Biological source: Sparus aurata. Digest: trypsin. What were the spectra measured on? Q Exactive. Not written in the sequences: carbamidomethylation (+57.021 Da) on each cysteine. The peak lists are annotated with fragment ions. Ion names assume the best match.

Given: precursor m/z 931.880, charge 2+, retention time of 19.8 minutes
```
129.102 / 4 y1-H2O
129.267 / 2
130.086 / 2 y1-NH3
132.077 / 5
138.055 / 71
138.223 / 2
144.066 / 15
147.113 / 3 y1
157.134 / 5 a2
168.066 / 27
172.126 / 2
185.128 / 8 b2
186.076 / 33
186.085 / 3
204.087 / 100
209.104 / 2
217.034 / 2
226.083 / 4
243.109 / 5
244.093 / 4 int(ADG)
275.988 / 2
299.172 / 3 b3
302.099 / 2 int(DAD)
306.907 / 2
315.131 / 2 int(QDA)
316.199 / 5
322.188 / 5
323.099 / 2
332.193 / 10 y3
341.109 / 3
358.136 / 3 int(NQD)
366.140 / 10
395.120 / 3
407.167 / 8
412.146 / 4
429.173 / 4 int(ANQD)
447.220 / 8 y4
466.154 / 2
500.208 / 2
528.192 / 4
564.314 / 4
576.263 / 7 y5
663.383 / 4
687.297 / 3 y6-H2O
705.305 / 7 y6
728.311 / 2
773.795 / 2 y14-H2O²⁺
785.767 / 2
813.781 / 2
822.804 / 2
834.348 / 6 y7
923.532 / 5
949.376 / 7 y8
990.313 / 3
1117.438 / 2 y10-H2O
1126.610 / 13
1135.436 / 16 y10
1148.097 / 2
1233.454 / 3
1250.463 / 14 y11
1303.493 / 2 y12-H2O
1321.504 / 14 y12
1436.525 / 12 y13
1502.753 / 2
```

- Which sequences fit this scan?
  IANQDADGEDEEEDGQK (near certain, 99%)